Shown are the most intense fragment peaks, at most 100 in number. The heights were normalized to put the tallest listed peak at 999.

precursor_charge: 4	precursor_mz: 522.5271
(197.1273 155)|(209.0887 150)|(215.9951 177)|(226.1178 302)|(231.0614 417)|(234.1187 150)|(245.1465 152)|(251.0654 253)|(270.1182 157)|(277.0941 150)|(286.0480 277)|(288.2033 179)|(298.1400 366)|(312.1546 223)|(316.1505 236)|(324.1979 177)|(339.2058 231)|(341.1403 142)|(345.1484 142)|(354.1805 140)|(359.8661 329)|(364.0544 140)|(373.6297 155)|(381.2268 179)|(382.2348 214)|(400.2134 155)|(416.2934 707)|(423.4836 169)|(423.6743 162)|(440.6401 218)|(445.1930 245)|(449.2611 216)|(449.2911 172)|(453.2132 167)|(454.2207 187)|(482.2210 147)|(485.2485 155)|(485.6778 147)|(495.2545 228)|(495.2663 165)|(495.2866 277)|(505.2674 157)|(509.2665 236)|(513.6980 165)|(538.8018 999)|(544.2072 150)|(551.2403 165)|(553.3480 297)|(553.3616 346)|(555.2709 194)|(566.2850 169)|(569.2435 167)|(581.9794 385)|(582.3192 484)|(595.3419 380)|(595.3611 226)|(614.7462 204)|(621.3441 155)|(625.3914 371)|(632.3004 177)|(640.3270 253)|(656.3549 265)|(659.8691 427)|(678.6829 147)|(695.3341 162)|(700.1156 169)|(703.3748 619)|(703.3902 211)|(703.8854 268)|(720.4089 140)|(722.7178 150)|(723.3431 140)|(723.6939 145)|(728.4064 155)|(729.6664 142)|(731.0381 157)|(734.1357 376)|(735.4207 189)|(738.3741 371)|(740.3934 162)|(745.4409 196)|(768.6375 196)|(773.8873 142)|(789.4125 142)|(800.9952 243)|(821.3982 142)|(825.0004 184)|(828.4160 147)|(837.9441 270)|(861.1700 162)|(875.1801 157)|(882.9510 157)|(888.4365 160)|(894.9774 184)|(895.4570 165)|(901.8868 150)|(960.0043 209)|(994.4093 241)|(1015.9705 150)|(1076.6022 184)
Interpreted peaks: y2 = 288.2033 | y3 = 416.2934 | y4 = 553.3616 | y6(2+) = 381.2268 | y8(2+) = 495.2866 | y9 = 1076.6022 | y9(2+) = 538.8018 | y10(2+) = 595.3419 | y11(2+) = 659.8691 | y12(2+) = 703.3748 | y16(3+) = 581.9794 | b2 = 231.0614 | b6-18 = 551.2403 | b14-18(2+) = 723.3431 | a3 = 316.1505 | internal-PGA = 226.1178 | internal-LPGA = 339.2058 | internal-ELSD = 445.1930 | internal-SDLH = 453.2132 | y16(3+) iso1 = 582.3192
Likeliest peptide: DDLPGALSELSDLHAHKLR 0.99
Calculated mass: 2086.0807 Da
Matched intensity: 32%
Bonds covered: 11 of 18
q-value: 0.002
Source protein: Hemoglobin subunit alpha (HBA, P01966)
Position in protein: 75-93
Stretches of unproven order: P4-L7, D12-L13, H14-A15, L18-R19

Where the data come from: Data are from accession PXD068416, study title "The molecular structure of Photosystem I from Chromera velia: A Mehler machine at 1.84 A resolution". The sample material stems from Chromera velia. Conditions of this sample: extract: in-gel tryptic digest. Digestion protease: trypsin. The instrument was timsTOF SCP.